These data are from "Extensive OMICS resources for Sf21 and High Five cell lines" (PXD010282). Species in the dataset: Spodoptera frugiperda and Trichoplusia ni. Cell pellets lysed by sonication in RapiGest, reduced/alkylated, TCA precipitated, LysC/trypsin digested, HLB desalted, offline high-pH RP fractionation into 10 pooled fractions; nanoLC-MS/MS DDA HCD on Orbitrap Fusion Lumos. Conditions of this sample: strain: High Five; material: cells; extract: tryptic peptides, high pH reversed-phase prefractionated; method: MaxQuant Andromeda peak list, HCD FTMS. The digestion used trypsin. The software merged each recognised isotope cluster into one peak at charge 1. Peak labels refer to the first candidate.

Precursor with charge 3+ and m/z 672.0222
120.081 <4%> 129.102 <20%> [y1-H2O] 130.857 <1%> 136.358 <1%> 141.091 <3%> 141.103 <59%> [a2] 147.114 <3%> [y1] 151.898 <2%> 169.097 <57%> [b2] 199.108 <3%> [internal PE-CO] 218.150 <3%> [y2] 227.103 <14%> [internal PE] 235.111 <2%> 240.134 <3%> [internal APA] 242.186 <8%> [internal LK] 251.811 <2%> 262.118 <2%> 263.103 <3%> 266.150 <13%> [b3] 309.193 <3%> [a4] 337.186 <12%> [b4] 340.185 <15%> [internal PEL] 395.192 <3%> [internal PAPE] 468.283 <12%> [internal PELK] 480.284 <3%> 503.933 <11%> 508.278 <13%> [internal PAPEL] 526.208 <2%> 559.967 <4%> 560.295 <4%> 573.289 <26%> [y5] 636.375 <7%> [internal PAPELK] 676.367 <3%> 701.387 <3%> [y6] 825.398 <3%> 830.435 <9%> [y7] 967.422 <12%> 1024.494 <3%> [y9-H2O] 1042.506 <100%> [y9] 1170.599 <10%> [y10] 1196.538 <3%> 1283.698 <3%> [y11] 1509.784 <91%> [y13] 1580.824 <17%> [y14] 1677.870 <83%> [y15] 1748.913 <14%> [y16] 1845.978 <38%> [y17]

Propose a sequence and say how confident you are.
PAPAPAPELKPDEKPEEAK
Reliability: secure, 99%
Alternatives: none

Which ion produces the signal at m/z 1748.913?
Peak at m/z 1748.913, assigned y16: the last 16 residues (APAPELKPDEKPEEAK), charge 1+.

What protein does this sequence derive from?
Neurofilament heavy polypeptide-like isoform X1 (LOC113505738, A0A7E5WU28, Trichoplusia ni), residues 286 to 304.